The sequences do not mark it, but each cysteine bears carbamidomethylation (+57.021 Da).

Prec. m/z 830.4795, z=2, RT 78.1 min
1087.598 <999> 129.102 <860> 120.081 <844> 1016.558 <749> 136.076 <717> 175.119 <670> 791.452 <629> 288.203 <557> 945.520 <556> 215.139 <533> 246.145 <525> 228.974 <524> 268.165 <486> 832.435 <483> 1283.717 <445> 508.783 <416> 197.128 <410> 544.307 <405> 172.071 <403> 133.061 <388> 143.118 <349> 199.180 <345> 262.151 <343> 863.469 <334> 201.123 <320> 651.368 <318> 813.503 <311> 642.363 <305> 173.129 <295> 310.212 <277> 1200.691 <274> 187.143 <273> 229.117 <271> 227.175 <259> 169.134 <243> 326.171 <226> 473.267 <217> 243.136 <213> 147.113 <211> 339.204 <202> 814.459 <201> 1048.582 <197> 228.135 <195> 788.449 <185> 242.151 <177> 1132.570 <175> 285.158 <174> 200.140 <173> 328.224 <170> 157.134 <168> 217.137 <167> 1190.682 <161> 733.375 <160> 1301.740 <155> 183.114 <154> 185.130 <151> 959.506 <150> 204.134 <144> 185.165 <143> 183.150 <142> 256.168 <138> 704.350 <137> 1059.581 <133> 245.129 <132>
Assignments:
ion	m/z
y1	133.06
immonium Y	136.08
y2-H2O	228.14
y2-NH3	229.12
y2	246.15
LAA internal	256.17
LTL-H2O internal	310.21
LTL internal	328.22
b8++	473.27
b9++	508.78
b10++	544.31
b12-H2O++	642.36
b12++	651.37
b6	733.38
b7	832.44
b8	945.52
b9	1016.56
b10	1087.60
b11	1200.69
b12-H2O	1283.72
b12	1301.74
Ranking:
1. KPVMNYVLAALTLLN - 0.99
Formula: C77H130N18O20S | Calculated monoisotopic mass: 1658.9429 Da | Order not fixed by the main ion series: K1-Y6

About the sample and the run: Sample conditions: organism: Metallosphaera javensis; material: whole cells; treatment: none (host monoculture). Digestion protease: trypsin. Acquisition details: instrument Orbitrap Exploris 480, fragmentation HCD.